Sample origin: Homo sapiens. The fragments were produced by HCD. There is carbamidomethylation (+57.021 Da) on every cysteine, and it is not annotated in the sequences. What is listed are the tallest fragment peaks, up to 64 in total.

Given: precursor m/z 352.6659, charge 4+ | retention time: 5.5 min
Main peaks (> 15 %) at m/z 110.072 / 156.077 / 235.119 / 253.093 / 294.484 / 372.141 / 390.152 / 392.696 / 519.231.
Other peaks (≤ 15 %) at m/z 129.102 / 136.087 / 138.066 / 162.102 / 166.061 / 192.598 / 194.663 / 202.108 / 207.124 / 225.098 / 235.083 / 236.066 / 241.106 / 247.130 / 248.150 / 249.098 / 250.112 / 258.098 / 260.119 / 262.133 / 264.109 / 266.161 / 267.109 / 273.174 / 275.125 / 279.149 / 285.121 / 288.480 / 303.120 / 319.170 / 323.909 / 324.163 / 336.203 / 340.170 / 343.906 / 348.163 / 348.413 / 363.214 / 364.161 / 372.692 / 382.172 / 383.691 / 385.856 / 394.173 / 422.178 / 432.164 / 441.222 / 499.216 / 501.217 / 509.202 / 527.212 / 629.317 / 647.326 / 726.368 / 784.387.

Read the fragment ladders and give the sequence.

At charge 4+, a precursor m/z of 352.6659 gives a neutral mass of 1406.634 Da.

The y ladder begins at 19.018 (water plus a proton) and is read from the C-terminus:
y1 156.077: +137.059 = H
y2 285.121: +129.044 = E
y3 422.178: +137.057 = H
y4 519.231: +97.053 = P
y5 647.326: +128.095 = K
y6 784.387: +137.061 = H
Step from the last y ion to MH+: 623.25 = an unread stretch

b fragments, read from the N-terminus, starting with one proton (1.007):
b2 253.093: +252.086 = a gap that may be D + H (this step gives no order)
b3 390.152: +137.059 = H
b4 527.212: +137.060 = H

Given the precursor mass, the b ion at 527.212 and the y ion at 784.387 break bonds that are 97.05 apart: P

Reading, N- to C-terminus: [gap 252.086]HHPHKPHEH (unresolved stretches are given as masses).

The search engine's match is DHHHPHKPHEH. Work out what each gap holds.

DH accounts for the 252.086 gap (calc. 252.086).
Total: 1406.634 Da calculated, 1406.634 Da from the precursor.

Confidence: secure
Annotated peaks: 156.08 (y1); 285.12 (y2); 422.18 (y3); 519.23 (y4); 260.12 (y4++); 647.33 (y5); 324.16 (y5++); 784.39 (y6); 392.70 (y6++); 262.13 (y6+++); 441.22 (y7++); 294.48 (y7+++); 340.17 (y8+++); 385.86 (y9+++); 323.91 (y10++++); 253.09 (b2); 390.15 (b3); 527.21 (b4); 264.11 (b4++); 138.07 (y1-H2O); 267.11 (y2-H2O); 501.22 (y4-H2O); 629.32 (y5-H2O); 383.69 (y6-H2O++); 235.08 (b2-H2O); 372.14 (b3-H2O); 509.20 (b4-H2O); 225.10 (a2); 499.22 (a4); 348.16 (p-H2O++++); 348.41 (p-NH3++++); 207.12 (internal HP-CO); 235.12 (internal HP); 247.13 (internal HH-CO); 266.16 (internal HK); 275.13 (internal HH); 363.21 (internal PHK); 364.16 (internal PHE); 726.37 (internal PHKPHE); 110.07 (immonium H)